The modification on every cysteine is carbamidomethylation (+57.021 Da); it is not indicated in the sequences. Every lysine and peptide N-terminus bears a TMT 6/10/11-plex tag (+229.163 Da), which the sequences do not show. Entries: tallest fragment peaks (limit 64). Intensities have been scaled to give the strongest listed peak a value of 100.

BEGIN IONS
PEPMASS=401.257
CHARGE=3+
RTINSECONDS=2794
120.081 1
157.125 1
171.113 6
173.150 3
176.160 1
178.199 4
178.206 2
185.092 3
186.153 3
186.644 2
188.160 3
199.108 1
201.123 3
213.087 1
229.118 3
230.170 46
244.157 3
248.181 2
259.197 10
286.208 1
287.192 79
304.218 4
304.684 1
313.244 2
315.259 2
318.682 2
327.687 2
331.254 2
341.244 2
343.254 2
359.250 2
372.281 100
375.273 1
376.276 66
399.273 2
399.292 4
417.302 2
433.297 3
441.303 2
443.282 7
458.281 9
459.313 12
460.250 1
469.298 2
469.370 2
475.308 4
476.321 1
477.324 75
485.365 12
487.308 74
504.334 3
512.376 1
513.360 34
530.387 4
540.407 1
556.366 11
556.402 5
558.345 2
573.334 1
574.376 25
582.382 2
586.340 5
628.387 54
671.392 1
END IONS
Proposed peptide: GIIDPTK, probability 0.90
Modified residues: only the fixed ones
Molecular formula: C49[13C]8H98N10[15N]2O15
Calculated mass: 1200.7484 Da
Intensity explained: 75%
Bond coverage: 5 of 6
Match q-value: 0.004
Measured neutral mass: 1200.749 Da
Order taken from the database: none
Annotated peaks:
* 372.28 = a2
* 287.19 = b1
* 477.32 = y2
* 376.28 = y1
* 628.39 = b4
* 230.17 = tag ion
* 513.36 = b3
* 574.38 = y3
* 485.37 = a3
* 459.31 = y2-H2O
* 556.37 = y3-H2O
* 259.20 = a1
* 171.11 = internal PT-CO
* 185.09 = internal DP-CO
* 201.12 = internal ID-CO
* 229.12 = internal ID
* 359.25 = y1-NH3
* 199.11 = internal PT
* 671.39 = y4-H2O
* 213.09 = internal DP

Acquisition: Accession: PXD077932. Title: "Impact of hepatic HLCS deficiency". Origin (species): Mus musculus. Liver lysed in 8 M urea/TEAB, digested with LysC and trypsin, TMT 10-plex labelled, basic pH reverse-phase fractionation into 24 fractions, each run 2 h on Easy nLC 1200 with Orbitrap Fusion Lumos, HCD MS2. Proteolysis was carried out with trypsin. How were the spectra acquired? On Orbitrap Fusion Lumos, using HCD.